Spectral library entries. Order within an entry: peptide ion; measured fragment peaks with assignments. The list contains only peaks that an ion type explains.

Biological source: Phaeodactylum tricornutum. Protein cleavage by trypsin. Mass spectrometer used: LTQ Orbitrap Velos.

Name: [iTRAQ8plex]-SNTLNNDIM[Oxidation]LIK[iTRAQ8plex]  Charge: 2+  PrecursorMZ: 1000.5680
mass 1063.528, h 100, ion b7
mass 451.314, h 85, ion y1
mass 607.333, h 51, ion b3
mass 720.411, h 44, ion b4
mass 506.283, h 39, ion b2
mass 834.459, h 32, ion b5
mass 1176.611, h 31, ion b8
mass 392.240, h 28, ion b1
mass 564.396, h 25, ion y2
mass 1046.505, h 22, ion b7-17
mass 344.120, h 21, ion internal NND
mass 1259.655, h 20, ion b9-64
mass 305.209, h 20, ion whole tag
mass 579.338, h 19, ion a3
mass 760.522, h 18, ion y4-64
mass 589.324, h 18, ion b3-18
mass 677.486, h 16, ion y3
mass 1148.620, h 16, ion a8
mass 948.508, h 16, ion b6
mass 1372.740, h 12, ion b10-64
mass 233.130, h 11, ion internal IM[Oxidation]-28
mass 1323.649, h 10, ion b9
mass 457.202, h 10, ion internal LNND
mass 261.126, h 9, ion internal IM[Oxidation]
mass 1159.604, h 9, ion b8-17
mass 873.604, h 9, ion y5-64
mass 229.093, h 9, ion internal NN
mass 488.271, h 7, ion b2-18
ID confidence: firm, 99%

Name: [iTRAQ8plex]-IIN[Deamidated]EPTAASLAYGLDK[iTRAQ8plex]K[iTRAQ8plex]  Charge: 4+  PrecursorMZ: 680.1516
mass 701.926, h 100, ion y7^2
mass 666.407, h 87, ion y6^2
mass 584.876, h 60, ion y5^2
mass 775.447, h 56, ion b4
mass 801.984, h 42, ion y9^2
mass 837.503, h 27, ion y10^2
mass 758.468, h 27, ion y8^2
mass 1184.646, h 26, ion b9-18
mass 646.405, h 21, ion b3
mass 418.294, h 18, ion b1
mass 451.316, h 16, ion y1
mass 973.551, h 15, ion b6
mass 873.019, h 14, ion y11^2
mass 531.378, h 14, ion b2
mass 499.829, h 12, ion y3^2
mass 442.309, h 12, ion y2^2
mass 1044.587, h 11, ion b7
mass 955.533, h 11, ion b6-18
mass 556.365, h 10, ion y4^2
mass 648.381, h 10, ion y13^3
mass 1202.654, h 8, ion b9
mass 923.547, h 8, ion y12^2
mass 675.898, h 8, ion precursor-17^4
mass 181.097, h 8, ion internal PT-18
mass 972.068, h 7, ion y13^2
mass 1115.619, h 7, ion b8
mass 305.209, h 7, ion whole tag
mass 136.076, h 6, ion imm Y
mass 199.108, h 5, ion internal PT
mass 676.151, h 4, ion precursor-17^4+i
mass 201.124, h 4, ion internal SL
mass 963.064, h 4, ion y13-18^2
mass 102.055, h 3, ion imm E
mass 171.112, h 3, ion internal GL
ID confidence: firm, 99%

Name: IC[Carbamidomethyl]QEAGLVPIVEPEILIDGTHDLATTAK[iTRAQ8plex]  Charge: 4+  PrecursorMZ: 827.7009
mass 1000.053, h 100, ion y16^2
mass 1219.677, h 64, ion y20^2+i
mass 871.434, h 63, ion b8
mass 772.364, h 47, ion b7
mass 439.255, h 41, ion internal PIVE
mass 1114.111, h 38, ion y18^2
mass 1219.173, h 38, ion y20^2
mass 451.317, h 34, ion y1
mass 183.149, h 33, ion internal PI-28
mass 813.119, h 33, ion y20^3
mass 211.144, h 33, ion internal PI
mass 1064.572, h 27, ion y17^2
mass 659.282, h 25, ion b6
mass 310.212, h 25, ion internal LVP
mass 667.039, h 20, ion y16^3
mass 773.922, h 19, ion y12^2
mass 522.351, h 18, ion y2
mass 830.459, h 18, ion y13^2
mass 795.487, h 14, ion y5
mass 744.373, h 13, ion a7
mass 227.103, h 12, ion internal EP
mass 340.185, h 12, ion internal PEI
mass 724.450, h 11, ion y4
mass 1055.575, h 11, ion y17-18^2
mass 1433.748, h 10, ion y11
mass 991.549, h 9, ion y16-17^2
mass 887.012, h 8, ion y14^2
mass 418.138, h 8, ion internal C[Carbamidomethyl]QE
mass 854.409, h 8, ion b8-17
mass 453.271, h 8, ion internal PEIL
mass 623.402, h 8, ion y3
mass 659.869, h 7, ion y10^2
mass 1023.598, h 7, ion y7
mass 274.121, h 7, ion b2
mass 531.226, h 7, ion b4
mass 991.044, h 7, ion y16-18^2
mass 229.118, h 6, ion internal VE
mass 305.210, h 6, ion whole tag
mass 755.334, h 5, ion b7-17
mass 1210.159, h 5, ion y20-18^2
mass 1170.652, h 5, ion y19^2
mass 489.179, h 5, ion internal C[Carbamidomethyl]QEA
mass 681.385, h 5, ion internal PEILID
mass 602.258, h 5, ion b5
mass 1160.643, h 5, ion y8
mass 717.388, h 5, ion y11^2
ID confidence: firm, 99%